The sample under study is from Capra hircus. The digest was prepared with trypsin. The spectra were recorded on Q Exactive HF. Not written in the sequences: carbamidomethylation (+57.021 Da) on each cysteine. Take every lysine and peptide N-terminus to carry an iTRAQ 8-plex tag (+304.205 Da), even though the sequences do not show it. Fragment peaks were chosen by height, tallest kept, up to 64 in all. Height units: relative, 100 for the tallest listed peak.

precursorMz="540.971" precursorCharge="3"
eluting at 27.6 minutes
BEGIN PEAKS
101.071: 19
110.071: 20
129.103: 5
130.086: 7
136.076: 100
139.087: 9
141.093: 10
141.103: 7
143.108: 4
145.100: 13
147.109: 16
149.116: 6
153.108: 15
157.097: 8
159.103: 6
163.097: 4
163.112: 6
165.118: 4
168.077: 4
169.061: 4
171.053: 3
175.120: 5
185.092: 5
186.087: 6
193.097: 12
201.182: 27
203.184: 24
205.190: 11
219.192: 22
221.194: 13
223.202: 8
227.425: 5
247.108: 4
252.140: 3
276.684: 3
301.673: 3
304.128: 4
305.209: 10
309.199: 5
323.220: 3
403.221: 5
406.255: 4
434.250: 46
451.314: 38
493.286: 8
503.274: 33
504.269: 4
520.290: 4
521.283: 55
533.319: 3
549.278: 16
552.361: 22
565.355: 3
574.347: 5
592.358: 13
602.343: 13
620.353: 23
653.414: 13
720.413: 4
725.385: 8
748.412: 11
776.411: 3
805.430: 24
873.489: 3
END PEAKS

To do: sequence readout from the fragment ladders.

With m/z 540.971 and charge 3+, the precursor has a neutral mass of 1619.891 Da.

Stepping through the y ions from the C-terminus, beginning from water plus a proton (19.018):
y1 451.314: +432.296 = K(+304.21)
y2 552.361: +101.047 = T
y3 653.414: +101.053 = T
y5 873.489: +220.075 = a gap that may be G + Y (this step gives no order)
Remainder from the last y ion to MH+: 747.41 = residues left unassigned

b ladder, read from the N-terminal end, beginning with a proton (1.007):
b1 434.250: +433.243 = E with the terminal +304.21
b2 521.283: +87.033 = S
b3 620.353: +99.070 = V
b4 748.412: +128.059 = Q
b5 805.430: +57.018 = G

Joining the ladders at b 805.430 and y 653.414: 163.06 = Y

The matching sequence is ESVQGYTTK, which has a calculated mass of 1619.898 Da.

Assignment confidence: 99%
Assigned peaks: 101.071 imm Q | 136.076 imm Y | 186.087 int QG | 276.684 y2²⁺ | 305.209 intact tag | 406.255 a1 | 434.250 b1 | 451.314 y1 | 493.286 a2 | 503.274 b2-H2O | 521.283 b2 | 552.361 y2 | 592.358 a3 | 602.343 b3-H2O | 620.353 b3 | 653.414 y3 | 720.413 a4 | 748.412 b4 | 805.430 b5 | 873.489 y5